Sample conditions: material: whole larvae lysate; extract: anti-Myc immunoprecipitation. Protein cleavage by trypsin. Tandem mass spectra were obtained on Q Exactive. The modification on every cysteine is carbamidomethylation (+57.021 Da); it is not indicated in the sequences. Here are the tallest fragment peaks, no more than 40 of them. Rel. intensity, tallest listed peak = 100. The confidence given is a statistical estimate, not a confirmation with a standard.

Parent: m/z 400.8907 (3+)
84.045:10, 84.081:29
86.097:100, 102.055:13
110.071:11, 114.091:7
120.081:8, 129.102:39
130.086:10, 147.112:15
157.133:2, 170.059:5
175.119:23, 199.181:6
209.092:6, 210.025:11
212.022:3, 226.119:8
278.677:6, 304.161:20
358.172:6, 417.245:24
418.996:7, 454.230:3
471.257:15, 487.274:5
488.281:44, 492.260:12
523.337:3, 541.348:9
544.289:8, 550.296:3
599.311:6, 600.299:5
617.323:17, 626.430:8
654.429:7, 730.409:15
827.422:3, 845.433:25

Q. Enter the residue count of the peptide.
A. It has 10 residues.

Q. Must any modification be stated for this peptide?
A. No modifications to list.

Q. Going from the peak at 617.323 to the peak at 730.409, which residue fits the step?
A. The peaks are 113.086 apart, matching leucine or isoleucine (L/I) with residue mass 113.084.

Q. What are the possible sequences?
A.
1. LNKDIEALER (prob. 99%)

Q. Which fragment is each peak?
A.
- imm E-H2O, 84.045
- imm K-NH3, 84.081
- imm L/I, 86.097
- imm E, 102.055
- y1, 175.119
- y2, 304.161
- int(NKD), 358.172
- y3, 417.245
- b4-NH3, 454.230
- b4, 471.257
- y8²⁺, 487.274
- y4, 488.281
- y9²⁺, 544.289
- y5-H2O, 599.311
- y5-NH3, 600.299
- y5, 617.323
- y6, 730.409
- y7-H2O, 827.422
- y7, 845.433

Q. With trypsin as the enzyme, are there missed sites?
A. 1, C-terminal to K3.

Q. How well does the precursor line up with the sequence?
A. Computed m/z 400.8909, giving -0.6 ppm error.

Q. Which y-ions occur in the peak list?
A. y1, y2, y3, y4, y5, y6, y7, y8 and y9.

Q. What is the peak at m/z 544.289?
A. Peak m/z 544.289 -> y9²⁺: the last 9 residues (NKDIEALER), charge 2+.